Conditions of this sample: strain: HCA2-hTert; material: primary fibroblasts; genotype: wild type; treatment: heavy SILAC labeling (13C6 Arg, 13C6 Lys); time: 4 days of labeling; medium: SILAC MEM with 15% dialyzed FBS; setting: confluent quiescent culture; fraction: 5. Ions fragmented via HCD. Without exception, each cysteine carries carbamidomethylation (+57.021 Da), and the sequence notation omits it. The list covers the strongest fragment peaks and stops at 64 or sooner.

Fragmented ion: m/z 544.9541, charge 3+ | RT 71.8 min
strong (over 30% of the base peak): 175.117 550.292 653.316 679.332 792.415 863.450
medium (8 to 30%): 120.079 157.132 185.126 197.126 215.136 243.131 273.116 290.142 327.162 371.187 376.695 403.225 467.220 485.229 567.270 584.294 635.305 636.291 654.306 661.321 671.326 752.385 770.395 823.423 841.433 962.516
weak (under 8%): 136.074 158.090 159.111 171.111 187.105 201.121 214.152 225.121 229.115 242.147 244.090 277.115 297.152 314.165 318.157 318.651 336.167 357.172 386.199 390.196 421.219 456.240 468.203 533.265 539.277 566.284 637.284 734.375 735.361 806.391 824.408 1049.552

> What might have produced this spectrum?
QLENVSVALEFLDR (confident)

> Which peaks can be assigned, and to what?
120.079 [F immonium], 157.132 [int(AL-CO)], 158.090 [y1-NH3], 159.111 [int(VS-CO)], 171.111 [int(VA)], 175.117 [y1], 185.126 [int(AL)], 187.105 [int(VS)], 201.121 [int(LD-CO)], 214.152 [a2], 215.136 [int(LE-CO)], 225.121 [b2-NH3], 229.115 [int(LD)], 242.147 [b2], 243.131 [int(LE)], 244.090 [int(EN)], 273.116 [y2-NH3], 277.115 [int(EF)], 290.142 [y2], 314.165 [int(ALE)], 357.172 [int(LEN)], 371.187 [b3], 386.199 [y3-NH3], 390.196 [int(LEF)], 403.225 [y3], 456.240 [int(LENV)], 467.220 [b4-H2O], 468.203 [b4-NH3], 485.229 [b4], 533.265 [y4-NH3], 539.277 [p-NH3^3], 550.292 [y4], 566.284 [b5-H2O], 567.270 [b5-NH3], 584.294 [b5], 653.316 [b6-H2O], 654.306 [b6-NH3], 661.321 [y5-H2O], 671.326 [b6], 679.332 [y5], 752.385 [b7-H2O], 770.395 [b7], 792.415 [y6], 823.423 [b8-H2O], 824.408 [b8-NH3], 841.433 [b8], 863.450 [y7], 962.516 [y8], 1049.552 [y9]

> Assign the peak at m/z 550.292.
The signal at m/z 550.292 corresponds to y4, namely the last 4 residues (FLDR), charge 1+.

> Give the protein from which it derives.
Filamin-A (FLNA, P21333), residues 103 to 116 (shared; other genes: 1).

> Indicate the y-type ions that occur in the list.
y1, y2, y3, y4, y5, y6, y7, y8 and y9.